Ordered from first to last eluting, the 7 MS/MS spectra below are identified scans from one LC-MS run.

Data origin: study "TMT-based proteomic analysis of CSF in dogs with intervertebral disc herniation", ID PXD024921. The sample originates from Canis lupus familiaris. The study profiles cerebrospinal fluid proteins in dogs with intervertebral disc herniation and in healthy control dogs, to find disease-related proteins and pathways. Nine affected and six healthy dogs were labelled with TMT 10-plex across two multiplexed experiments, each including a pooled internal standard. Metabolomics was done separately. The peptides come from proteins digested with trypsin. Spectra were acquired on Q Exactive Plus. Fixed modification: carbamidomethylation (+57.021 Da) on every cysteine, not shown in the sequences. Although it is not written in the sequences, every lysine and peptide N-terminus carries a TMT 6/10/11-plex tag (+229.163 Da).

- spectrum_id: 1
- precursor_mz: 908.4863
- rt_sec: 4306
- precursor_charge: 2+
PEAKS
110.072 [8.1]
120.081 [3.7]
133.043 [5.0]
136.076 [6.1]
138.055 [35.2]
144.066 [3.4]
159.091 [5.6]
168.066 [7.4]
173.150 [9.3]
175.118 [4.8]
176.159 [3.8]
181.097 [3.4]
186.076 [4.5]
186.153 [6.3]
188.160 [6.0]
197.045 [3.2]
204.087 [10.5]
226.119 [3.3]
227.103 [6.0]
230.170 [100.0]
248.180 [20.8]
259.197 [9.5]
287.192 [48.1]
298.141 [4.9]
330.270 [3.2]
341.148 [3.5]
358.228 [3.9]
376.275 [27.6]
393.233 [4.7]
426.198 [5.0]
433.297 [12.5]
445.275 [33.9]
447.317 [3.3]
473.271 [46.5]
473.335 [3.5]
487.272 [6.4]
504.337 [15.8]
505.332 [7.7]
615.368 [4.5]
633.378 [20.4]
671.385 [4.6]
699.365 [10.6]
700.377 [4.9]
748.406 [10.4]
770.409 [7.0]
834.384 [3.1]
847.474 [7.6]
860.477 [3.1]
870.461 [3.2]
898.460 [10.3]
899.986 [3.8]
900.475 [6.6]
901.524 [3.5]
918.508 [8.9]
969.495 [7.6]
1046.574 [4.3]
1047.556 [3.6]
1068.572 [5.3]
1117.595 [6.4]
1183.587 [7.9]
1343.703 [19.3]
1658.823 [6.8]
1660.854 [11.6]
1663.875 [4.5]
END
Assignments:
376.275  y1 +K
433.297  y2 +G
504.337  y3 +A
633.378  y4 +E
748.406  y5 +D
847.474  y6 +V
918.508  y7 +A
1046.574  y8 +Q
1117.595  y9 +A
1343.703  y11 +PE
287.192  b1 +G
473.271  b2 +W
699.365  b4 +PE
770.409  b5 +A
898.460  b6 +Q
969.495  b7 +A
1068.572  b8 +V
1183.587  b9 +D
615.368  y4-H2O
259.197  a1
445.275  a2
870.461  a6
227.103  internal PE
298.141  internal PEA
426.198  internal PEAQ
159.091  imm. W
230.170  tag ion
Suggested sequence: GWPEAQAVDEAGK [99%]
PTMs: only the fixed ones; Molecular formula: C75[13C]8H128N18[15N]2O25; Monoisotopic mass: 1814.9569 Da; Matched intensity: 65%; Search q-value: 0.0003

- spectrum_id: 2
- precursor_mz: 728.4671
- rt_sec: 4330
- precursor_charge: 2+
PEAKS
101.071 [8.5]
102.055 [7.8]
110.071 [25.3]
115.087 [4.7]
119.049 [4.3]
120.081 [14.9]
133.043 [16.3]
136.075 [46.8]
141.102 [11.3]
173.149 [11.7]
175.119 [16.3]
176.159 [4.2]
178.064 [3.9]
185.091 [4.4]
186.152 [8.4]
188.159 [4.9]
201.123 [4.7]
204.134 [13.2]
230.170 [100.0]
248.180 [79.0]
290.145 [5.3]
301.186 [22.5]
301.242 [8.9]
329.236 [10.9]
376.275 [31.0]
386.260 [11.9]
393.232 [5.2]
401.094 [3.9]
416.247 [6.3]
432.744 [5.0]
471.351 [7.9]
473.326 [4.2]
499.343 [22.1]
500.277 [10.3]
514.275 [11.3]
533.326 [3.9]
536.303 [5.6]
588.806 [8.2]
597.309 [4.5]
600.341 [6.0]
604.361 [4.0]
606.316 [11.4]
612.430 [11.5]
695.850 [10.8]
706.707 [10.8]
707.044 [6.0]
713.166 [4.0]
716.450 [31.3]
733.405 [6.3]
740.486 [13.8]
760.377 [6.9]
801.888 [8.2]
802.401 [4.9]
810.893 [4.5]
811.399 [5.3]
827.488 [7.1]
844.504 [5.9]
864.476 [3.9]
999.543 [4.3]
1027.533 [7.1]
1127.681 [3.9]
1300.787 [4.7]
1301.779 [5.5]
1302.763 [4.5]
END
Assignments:
376.275  y1 +K
716.450  y5
844.504  y6 +Q
329.236  b1 +V
386.260  b2 +G
499.343  b3 +L
612.430  b4 +I
740.486  b5 +Q
827.488  y6-NH3
301.242  a1
471.351  a3
101.071  imm. Q
230.170  tag ion
Suggested sequence: VGLIQPGSVK [99%]
PTMs: only the fixed ones; Molecular formula: C61[13C]8H120N14[15N]2O17; Monoisotopic mass: 1454.9226 Da; Matched intensity: 35%; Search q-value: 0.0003; Organism: Canis lupus

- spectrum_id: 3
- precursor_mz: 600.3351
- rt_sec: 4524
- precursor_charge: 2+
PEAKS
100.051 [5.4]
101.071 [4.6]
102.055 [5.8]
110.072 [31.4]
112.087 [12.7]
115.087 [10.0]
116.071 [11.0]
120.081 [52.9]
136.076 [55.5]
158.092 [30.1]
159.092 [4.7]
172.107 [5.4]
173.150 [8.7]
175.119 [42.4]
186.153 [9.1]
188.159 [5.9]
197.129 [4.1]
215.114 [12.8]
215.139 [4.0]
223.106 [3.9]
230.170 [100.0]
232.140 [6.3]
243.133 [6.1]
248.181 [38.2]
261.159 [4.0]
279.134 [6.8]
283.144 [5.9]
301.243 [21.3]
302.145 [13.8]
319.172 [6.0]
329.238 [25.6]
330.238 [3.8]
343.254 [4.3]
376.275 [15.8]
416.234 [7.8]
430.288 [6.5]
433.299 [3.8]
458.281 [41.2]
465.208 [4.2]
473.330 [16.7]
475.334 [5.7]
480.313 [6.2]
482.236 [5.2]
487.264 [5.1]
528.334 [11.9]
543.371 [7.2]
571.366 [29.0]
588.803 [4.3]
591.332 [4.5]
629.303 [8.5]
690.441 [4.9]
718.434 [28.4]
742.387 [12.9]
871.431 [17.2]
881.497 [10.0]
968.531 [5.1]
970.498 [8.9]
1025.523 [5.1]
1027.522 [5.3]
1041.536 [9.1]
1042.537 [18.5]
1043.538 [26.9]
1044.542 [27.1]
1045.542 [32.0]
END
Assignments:
175.119  y1 +R
232.140  y2 +G
319.172  y3 +S
482.236  y4 +Y
629.303  y5 +F
742.387  y6 +I
871.431  y7 +E
329.238  b1 +V
458.281  b2 +E
571.366  b3 +I
718.434  b4 +F
881.497  b5 +Y
968.531  b6 +S
158.092  y1-NH3
215.114  y2-NH3
302.145  y3-NH3
465.208  y4-NH3
301.243  a1
430.288  a2
543.371  a3
690.441  a4
591.332  prec-H2O 2+
215.139  internal EI-CO
243.133  internal EI
261.159  internal IF
102.055  imm. E
112.087  imm. R-NH3
120.081  imm. F
136.076  imm. Y
230.170  tag ion
Suggested sequence: VEIFYSGR [99%]
PTMs: only the fixed ones; Molecular formula: C53[13C]4H87N12[15N]O15; Monoisotopic mass: 1198.6549 Da; Matched intensity: 61%; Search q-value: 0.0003; Organism: Canis lupus

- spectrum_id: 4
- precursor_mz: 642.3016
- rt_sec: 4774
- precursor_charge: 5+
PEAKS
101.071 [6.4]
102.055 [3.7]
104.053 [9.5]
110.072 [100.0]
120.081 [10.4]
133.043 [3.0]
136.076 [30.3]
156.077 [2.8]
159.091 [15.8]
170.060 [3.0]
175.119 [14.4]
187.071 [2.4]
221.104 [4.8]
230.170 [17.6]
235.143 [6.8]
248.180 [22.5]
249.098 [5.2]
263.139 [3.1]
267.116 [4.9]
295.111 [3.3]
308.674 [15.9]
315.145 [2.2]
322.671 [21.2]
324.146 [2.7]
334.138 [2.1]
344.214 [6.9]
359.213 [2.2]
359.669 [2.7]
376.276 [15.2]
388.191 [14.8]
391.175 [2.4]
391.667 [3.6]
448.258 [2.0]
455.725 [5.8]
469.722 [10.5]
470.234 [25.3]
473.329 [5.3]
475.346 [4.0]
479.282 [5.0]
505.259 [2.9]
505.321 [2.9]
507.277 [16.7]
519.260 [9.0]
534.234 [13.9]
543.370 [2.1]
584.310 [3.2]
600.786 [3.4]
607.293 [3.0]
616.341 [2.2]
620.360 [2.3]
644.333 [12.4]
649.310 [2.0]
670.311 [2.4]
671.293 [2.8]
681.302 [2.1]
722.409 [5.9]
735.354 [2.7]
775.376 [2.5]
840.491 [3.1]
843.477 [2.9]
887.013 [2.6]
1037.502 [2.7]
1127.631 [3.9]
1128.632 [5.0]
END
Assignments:
175.119  y1 +R
534.234  y4 +PM[Oxidation]D
671.293  y5 +H
344.214  b1 +N
507.277  b2 +Y
644.333  b3 +H
322.671  b3 2+
775.376  b4 +M
388.191  b4 2+
469.722  b5 2+ +Y
1037.502  b6 +V
519.260  b6 2+
600.786  b7 2+ +Y
649.310  b8 2+ +P
470.234  y4-CH4SO
607.293  y5-CH4SO
735.354  y6-CH4SO
391.175  y6-H2O 2+
391.667  y6-NH3 2+
479.282  a2
616.341  a3
187.071  internal GE
235.143  internal YV-CO
263.139  internal YV
267.116  internal MY-CO
295.111  internal MY
315.145  internal WQ
324.146  internal HW
334.138  internal FGE
101.071  imm. Q
102.055  imm. E
104.053  imm. M
110.072  imm. H
120.081  imm. F
136.076  imm. Y
159.091  imm. W
230.170  tag ion
Suggested sequence: NYHMYVYPVHWQFGELDQHPM[Oxidation]DR [99%]
PTMs: oxidation on M21; Molecular formula: C144[13C]4H204N37[15N]O39S2; Monoisotopic mass: 3206.4694 Da; Matched intensity: 75%; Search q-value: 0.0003; Organism: Canis lupus

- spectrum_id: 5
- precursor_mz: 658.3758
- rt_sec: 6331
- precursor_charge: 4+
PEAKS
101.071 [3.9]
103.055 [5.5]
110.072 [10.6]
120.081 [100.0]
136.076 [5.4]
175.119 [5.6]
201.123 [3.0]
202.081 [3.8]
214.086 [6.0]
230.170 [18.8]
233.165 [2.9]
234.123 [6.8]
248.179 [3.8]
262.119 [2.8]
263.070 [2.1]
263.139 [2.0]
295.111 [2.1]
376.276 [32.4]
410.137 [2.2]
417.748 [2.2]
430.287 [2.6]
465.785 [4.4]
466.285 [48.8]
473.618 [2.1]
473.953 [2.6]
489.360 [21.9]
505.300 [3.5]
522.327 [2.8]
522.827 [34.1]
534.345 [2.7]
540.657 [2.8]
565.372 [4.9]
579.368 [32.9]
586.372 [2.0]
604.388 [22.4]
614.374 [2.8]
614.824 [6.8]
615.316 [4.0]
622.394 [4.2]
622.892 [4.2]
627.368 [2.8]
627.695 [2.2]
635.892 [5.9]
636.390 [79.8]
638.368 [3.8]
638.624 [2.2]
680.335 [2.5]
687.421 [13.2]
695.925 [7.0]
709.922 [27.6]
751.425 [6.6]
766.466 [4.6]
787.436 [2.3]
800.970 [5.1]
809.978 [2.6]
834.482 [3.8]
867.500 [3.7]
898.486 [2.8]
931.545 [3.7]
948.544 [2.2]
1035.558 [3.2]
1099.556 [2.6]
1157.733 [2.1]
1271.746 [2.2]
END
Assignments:
376.276  y1 +K
489.360  y2 +L
604.388  y3 +D
751.425  y4 +M[Oxidation]
898.486  y5 +F
1099.556  y7 +SN
466.285  b5 2+
522.827  b6 2+ +L
1157.733  b7 +L
579.368  b7 2+
636.390  b8 2+ +N
709.922  b9 2+ +F
766.466  b10 2+ +L
809.978  b11 2+ +S
586.372  y3-H2O
687.421  y4-CH4SO
800.970  b11-H2O 2+
201.123  internal LS
202.081  internal SN
234.123  internal NF-CO
262.119  internal NF
263.070  internal M[Oxidation]D
295.111  internal FM[Oxidation]
410.137  internal FM[Oxidation]D
120.081  imm. F
230.170  tag ion
Suggested sequence: KAGTDLLNFLSNFM[Oxidation]DLK [99%]
PTMs: oxidation on M14; Molecular formula: C111[13C]12H199N24[15N]3O33S; Monoisotopic mass: 2629.4758 Da; Matched intensity: 77%; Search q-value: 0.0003; Organism: Canis lupus

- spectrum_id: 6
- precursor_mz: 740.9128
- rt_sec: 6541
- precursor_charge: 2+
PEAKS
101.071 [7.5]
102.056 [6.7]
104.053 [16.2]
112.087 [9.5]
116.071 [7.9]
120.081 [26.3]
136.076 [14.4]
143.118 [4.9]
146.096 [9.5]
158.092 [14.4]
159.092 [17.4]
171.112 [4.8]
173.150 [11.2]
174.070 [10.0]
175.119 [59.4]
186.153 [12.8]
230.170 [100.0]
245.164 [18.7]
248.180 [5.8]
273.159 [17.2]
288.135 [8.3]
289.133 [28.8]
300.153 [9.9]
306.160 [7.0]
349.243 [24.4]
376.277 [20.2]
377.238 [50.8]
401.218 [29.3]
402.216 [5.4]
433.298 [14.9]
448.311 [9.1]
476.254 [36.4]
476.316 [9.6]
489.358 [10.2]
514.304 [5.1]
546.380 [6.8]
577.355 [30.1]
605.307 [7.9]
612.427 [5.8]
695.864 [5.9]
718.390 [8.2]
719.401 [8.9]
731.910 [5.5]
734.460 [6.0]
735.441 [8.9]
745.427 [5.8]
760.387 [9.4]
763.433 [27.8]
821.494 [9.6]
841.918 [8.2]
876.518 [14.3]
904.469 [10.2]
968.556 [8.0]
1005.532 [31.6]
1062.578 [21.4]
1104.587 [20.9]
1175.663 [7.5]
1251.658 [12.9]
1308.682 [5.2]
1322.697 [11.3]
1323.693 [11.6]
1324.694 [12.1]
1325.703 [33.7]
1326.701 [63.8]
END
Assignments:
175.119  y1 +R
306.160  y2 +M
605.307  y5 +EGI
718.390  y6 +I
904.469  y7 +W
1104.587  y9 +VT
377.238  b1 +F
577.355  b3 +VT
763.433  b4 +W
876.518  b5 +I
1062.578  b7 +EG
1175.663  b8 +I
158.092  y1-NH3
289.133  y2-NH3
402.216  y3-NH3
745.427  b4-H2O
349.243  a1
448.311  a2
735.441  a4
731.910  prec-H2O 2+
143.118  internal GI-CO
171.112  internal GI
288.135  internal TW
300.153  internal IEG
401.218  internal TWI
102.056  imm. E
104.053  imm. M
112.087  imm. R-NH3
120.081  imm. F
159.092  imm. W
230.170  tag ion
Suggested sequence: FVTWIEGIMR [99%]
PTMs: only the fixed ones; Molecular formula: C67[13C]4H110N15[15N]O16S; Monoisotopic mass: 1479.8111 Da; Matched intensity: 57%; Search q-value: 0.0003; Organism: Canis lupus

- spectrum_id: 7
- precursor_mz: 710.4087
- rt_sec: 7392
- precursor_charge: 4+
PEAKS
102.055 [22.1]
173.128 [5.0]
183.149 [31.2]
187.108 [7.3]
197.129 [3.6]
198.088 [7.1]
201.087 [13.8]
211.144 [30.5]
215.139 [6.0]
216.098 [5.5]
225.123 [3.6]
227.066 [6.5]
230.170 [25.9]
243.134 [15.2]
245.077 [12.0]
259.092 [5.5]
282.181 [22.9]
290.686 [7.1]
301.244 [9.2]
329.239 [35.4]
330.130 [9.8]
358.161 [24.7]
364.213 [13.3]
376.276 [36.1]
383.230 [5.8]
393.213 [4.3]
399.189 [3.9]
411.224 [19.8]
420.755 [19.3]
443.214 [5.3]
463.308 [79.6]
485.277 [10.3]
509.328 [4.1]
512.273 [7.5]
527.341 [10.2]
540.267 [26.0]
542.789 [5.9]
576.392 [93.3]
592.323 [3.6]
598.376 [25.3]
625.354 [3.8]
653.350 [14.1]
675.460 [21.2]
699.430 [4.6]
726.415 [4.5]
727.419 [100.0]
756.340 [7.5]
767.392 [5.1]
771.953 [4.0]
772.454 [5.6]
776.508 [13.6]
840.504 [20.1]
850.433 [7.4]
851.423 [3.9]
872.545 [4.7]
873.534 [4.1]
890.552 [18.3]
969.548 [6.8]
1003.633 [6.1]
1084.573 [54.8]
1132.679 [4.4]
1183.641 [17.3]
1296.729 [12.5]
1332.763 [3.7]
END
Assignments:
376.276  y1 +K
463.308  y2 +S
576.392  y3 +L
675.460  y4 +V
776.508  y5 +T
890.552  y6 +N
1003.633  y7 +I
1132.679  y8 +E
1332.763  y10 +AE
771.953  y12 2+ +PL
329.239  b1 +V
527.341  b3 +PT
598.376  b4 +A
727.419  b5 +E
840.504  b6 +L
969.548  b7 +E
1084.573  b8 +D
1183.641  b9 +V
1296.729  b10 +L
872.545  y6-H2O
509.328  b3-H2O
301.244  a1
183.149  internal LP-CO
198.088  internal NT-H2O
201.087  internal AE
211.144  internal LP
215.139  internal EL-CO
216.098  internal NT
225.123  internal EL-H2O
227.066  internal ED-H2O
243.134  internal EL
245.077  internal ED
259.092  internal EE
282.181  internal PLA
330.130  internal AEE
358.161  internal LED
399.189  internal PTAE
411.224  internal PLAE
443.214  internal AELE
512.273  internal PTAEL
540.267  internal PLAEE
653.350  internal PLAEEI
102.055  imm. E
230.170  tag ion
772.454  y12 2+ iso1
Suggested sequence: VPTAELEDVLPLAEEINTVLSK [99%]
PTMs: only the fixed ones; Molecular formula: C122[13C]8H218N26[15N]2O41; Monoisotopic mass: 2837.6043 Da; Matched intensity: 88%; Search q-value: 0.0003; Organism: Canis lupus